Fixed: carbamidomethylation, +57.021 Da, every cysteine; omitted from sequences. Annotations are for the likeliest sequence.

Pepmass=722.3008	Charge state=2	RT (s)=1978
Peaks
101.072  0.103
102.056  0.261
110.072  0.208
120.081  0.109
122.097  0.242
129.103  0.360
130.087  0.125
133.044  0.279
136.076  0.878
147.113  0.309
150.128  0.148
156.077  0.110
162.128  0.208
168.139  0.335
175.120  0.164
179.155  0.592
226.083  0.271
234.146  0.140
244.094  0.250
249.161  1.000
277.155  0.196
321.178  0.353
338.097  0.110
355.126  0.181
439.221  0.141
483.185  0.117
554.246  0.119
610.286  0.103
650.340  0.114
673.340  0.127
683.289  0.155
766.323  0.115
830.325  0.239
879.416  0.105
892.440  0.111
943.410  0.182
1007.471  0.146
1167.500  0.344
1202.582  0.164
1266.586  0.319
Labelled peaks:
m/z 136.08: imm(Y)
m/z 129.10: y1-H2O
m/z 147.11: y1
m/z 226.08: b2-H2O
m/z 102.06: a1
m/z 244.09: b2
m/z 830.33: y6
m/z 943.41: y7
m/z 355.13: b3-H2O
m/z 683.29: y5
m/z 1007.47: y8-CH4SO
m/z 439.22: y3
m/z 130.09: y1-NH3
m/z 554.25: y4
m/z 483.19: b4-H2O
m/z 766.32: y6-CH4SO
m/z 879.42: y7-CH4SO
m/z 101.07: imm(Q)
Candidate peptides:
  ENEQLM[Oxidation]EDYEK, probability 90%
Modified residues: oxidation on M6
Calculated mass: 1442.5871 Da
Precursor mass error: -0.1 ppm
Intensity explained: 43%
Bonds covered: 7 of 10
Protein: Alpha-actinin-1 (ACTN1, P12814)
Protein's organism: Homo sapiens
Neutral mass: 1442.587 Da
Order taken from the database: E1-N2, E3-Q4, Y9-E10

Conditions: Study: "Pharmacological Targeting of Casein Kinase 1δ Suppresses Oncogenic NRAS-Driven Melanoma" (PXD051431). Organism: Homo sapiens. Sample conditions: strain: SK-MEL-103; material: cells; treatment: bait: FLAG-S-NRAS Q61R; extract: tandem affinity purification (anti-FLAG then S-protein). Digestion enzyme: trypsin. For these measurements the instrument was Q Exactive and fragmentation was done by HCD.